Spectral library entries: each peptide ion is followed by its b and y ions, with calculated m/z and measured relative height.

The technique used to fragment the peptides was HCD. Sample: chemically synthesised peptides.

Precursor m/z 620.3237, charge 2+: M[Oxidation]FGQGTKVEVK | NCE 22
#1 147.113 37 y1
#2 246.181 100 y2
#3 295.111 29 b2
#4 352.133 9 b3
#5 375.224 14 y3
#6 473.272 20 y9++
#7 474.292 11 y4
#8 480.191 17 b4
#9 497.737 9 b9++
#10 546.806 3 y10++
#11 547.271 9 b10++
#12 602.387 6 y5
#13 638.260 6 b6
#14 703.435 6 y6
#15 760.456 34 y7
#16 766.355 6 b7
#17 865.424 9 b8
#18 888.515 9 y8
#19 945.536 43 y9
#20 994.466 83 b9
#21 1092.605 3 y10
#22 1093.535 40 b10

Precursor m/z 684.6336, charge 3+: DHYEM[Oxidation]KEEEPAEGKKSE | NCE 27
#1 235.092 12 y2
#2 253.093 71 b2
#3 363.187 12 y3
#4 416.156 18 b3
#5 423.222 100 y8++
#6 475.190 8 b7++
#7 487.743 7 y9++
#8 539.711 9 b8++
#9 545.199 9 b4
#10 548.304 17 y5
#11 552.264 4 y10++
#12 604.232 52 b9++
#13 616.786 4 y11++
#14 652.759 10 b10++
#15 677.346 10 y6
#16 688.277 13 b11++
#17 692.234 13 b5
#18 748.384 10 y7
#19 752.798 13 b12++
#20 754.351 10 y13++
#21 818.872 25 y14++
#22 845.436 68 y8
#23 900.404 71 y15++
#24 909.404 9 b15++
#25 974.479 7 y9
#26 1103.521 5 y10
#27 1207.457 14 b9

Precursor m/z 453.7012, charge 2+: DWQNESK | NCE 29
#1 147.113 41 y1
#2 234.145 43 y2
#3 302.114 33 b2
#4 363.187 8 y3
#5 477.230 48 y4
#6 605.289 100 y5

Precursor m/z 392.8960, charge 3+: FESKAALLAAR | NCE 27
#1 175.119 20 y1
#2 215.642 8 y4++
#3 246.156 18 y2
#4 277.118 16 b2
#5 317.193 100 y3
#6 317.663 2 b6++
#7 364.150 2 b3
#8 374.205 2 b7++
#9 407.269 9 y8++
#10 430.277 79 y4
#11 450.785 18 y9++
#12 492.245 2 b4
#13 515.306 9 y10++
#14 543.361 20 y5
#15 563.282 4 b5
#16 614.398 22 y6
#17 634.320 20 b6
#18 685.436 43 y7
#19 747.404 23 b7

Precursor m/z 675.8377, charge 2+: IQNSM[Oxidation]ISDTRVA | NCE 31
#1 189.123 2 y2
#2 242.150 77 b2
#3 345.224 10 y3
#4 356.193 14 b3
#5 443.225 7 b4
#6 446.272 65 y4
#7 561.299 19 y5
#8 581.780 6 b10++
#9 590.260 7 b5
#10 619.296 11 y11++
#11 631.314 5 b11++
#12 648.331 79 y6
#13 703.344 4 b6
#14 761.415 42 y7
#15 908.451 20 y8
#16 995.483 35 y9
#17 1109.526 100 y10
#18 1237.584 4 y11

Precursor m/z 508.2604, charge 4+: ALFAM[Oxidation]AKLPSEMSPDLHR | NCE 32
#1 156.593 2 y2++
#2 175.119 16 y1
#3 185.128 32 b2
#4 213.135 5 y3++
#5 312.178 11 y2
#6 319.174 49 y5++
#7 332.197 8 b3
#8 362.690 14 y6++
#9 390.185 4 y10+++
#10 403.234 4 b4
#11 425.262 32 y3
#12 428.211 4 y7++
#13 536.248 2 y9++
#14 540.289 21 y4
#15 543.269 2 y14+++
#16 550.269 4 b5
#17 566.948 5 y15+++
#18 584.774 10 y10++
#19 615.971 4 y16+++
#20 637.342 100 y5
#21 641.316 2 y11++
#22 724.374 47 y6
#23 740.882 4 y13++
#24 814.400 14 y14++
#25 849.919 9 y15++
#26 855.414 16 y7
#27 862.486 2 b8
#28 984.457 4 y8
#29 1071.489 3 y9
#30 1168.542 14 y10

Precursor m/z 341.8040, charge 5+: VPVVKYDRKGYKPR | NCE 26
#1 136.589 6 y2++
#2 175.119 50 y1
#3 197.128 25 b2
#4 272.172 56 y2
#5 296.197 3 b3
#6 302.187 14 y7+++
#7 310.679 3 y5++
#8 394.884 28 y9+++
#9 400.267 6 y3
#10 437.582 44 y10+++
#11 452.777 19 y7++
#12 470.605 89 y11+++
#13 503.628 72 y12+++
#14 510.291 25 y8++
#15 591.823 100 y9++
#16 620.352 3 y5
#17 655.870 78 y10++
#18 705.404 17 y11++

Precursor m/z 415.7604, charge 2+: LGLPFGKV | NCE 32
#1 118.086 2 y1
#2 171.113 35 b2
#3 246.181 16 y2
#4 274.166 42 y5++
#5 284.197 9 b3
#6 303.203 43 y3
#7 330.708 2 y6++
#8 450.271 29 y4
#9 547.324 100 y5
#10 660.408 5 y6
#11 717.429 13 y7

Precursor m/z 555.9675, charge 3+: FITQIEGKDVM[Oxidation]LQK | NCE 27
#1 147.113 1 y1
#2 261.160 12 b2
#3 362.207 1 b3
#4 388.255 1 y3
#5 467.755 3 y8++
#6 532.276 3 y9++
#7 535.291 1 y4
#8 588.818 9 y10++
#9 634.359 2 y5
#10 652.848 6 y11++
#11 703.371 100 y12++
#12 749.386 2 y6
#13 759.913 10 y13++
#14 934.503 3 y8
#15 1063.545 3 y9
#16 1176.629 3 y10

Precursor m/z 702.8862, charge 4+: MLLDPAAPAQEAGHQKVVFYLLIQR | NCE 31
#1 175.119 11 y1
#2 245.132 83 b2
#3 303.178 6 y2
#4 358.216 12 b3
#5 416.262 12 y3
#6 473.243 18 b4
#7 529.346 20 y4
#8 641.333 3 b6
#9 642.430 16 y5
#10 699.725 21 y18+++
#11 712.370 7 b7
#12 723.404 10 y19+++
#13 772.459 3 y12++
#14 779.434 37 y21+++
#15 800.970 2 y13++
#16 805.493 17 y6
#17 817.776 2 y22+++
#18 836.488 7 y14++
#19 879.454 1 b17++
#20 880.460 1 b9
#21 901.010 7 y15++
#22 952.561 18 y7
#23 965.039 4 y16++
#24 1000.557 8 y17++
#25 1049.084 100 y18++
#26 1051.630 16 y8
#27 1084.602 21 y19++
#28 1120.121 8 y20++
#29 1150.698 9 y9
#30 1168.647 7 y21++
#31 1278.793 3 y10
#32 1406.852 3 y11
#33 1600.932 1 y13

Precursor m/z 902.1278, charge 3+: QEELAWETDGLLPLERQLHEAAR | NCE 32
#1 175.119 10 y1
#2 258.108 12 b2
#3 317.193 6 y3
#4 387.151 24 b3
#5 571.272 7 b5
#6 660.363 25 y11++
#7 716.905 9 y12++
#8 773.447 8 y13++
#9 801.957 87 y14++
#10 859.471 21 y15++
#11 909.995 57 y16++
#12 974.516 66 y17++
#13 1067.556 100 y18++
#14 1103.074 62 y19++
#15 1159.616 15 y20++
#16 1224.138 22 y21++

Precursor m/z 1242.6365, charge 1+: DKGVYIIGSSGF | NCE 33
#1 166.086 3 y1
#2 223.108 6 y2
#3 244.129 17 b2
#4 301.151 18 b3
#5 310.140 9 y3
#6 397.172 3 y4
#7 400.219 34 b4
#8 454.193 11 y5
#9 563.282 59 b5
#10 567.277 26 y6
#11 676.366 100 b6
#12 680.361 9 y7
#13 789.451 48 b7
#14 843.425 7 y8
#15 846.472 13 b8
#16 933.504 12 b9
#17 1020.536 6 b10
#18 1077.557 3 b11
#19 1127.609 6 y11

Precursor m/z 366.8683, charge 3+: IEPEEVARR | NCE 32
#1 175.119 32 y1
#2 243.134 11 b2
#3 251.166 8 y4++
#4 315.688 20 y5++
#5 380.209 23 y6++
#6 402.257 4 y3
#7 428.735 100 y7++
#8 493.257 6 y8++
#9 501.326 5 y4
#10 630.368 8 y5
#11 759.411 10 y6

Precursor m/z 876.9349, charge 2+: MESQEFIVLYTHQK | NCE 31
#1 147.113 5 y1
#2 261.090 73 b2
#3 275.171 18 y2
#4 348.122 19 b3
#5 412.230 50 y3
#6 476.181 14 b4
#7 513.278 50 y4
#8 639.348 2 y10++
#9 676.341 62 y5
#10 703.377 1 y11++
#11 746.893 6 y12++
#12 752.292 13 b6
#13 789.425 73 y6
#14 811.415 1 y13++
#15 865.376 7 b7
#16 888.494 100 y7
#17 964.444 2 b8
#18 1001.578 52 y8
#19 1148.646 52 y9
#20 1277.689 28 y10
#21 1405.747 3 y11
#22 1492.779 13 y12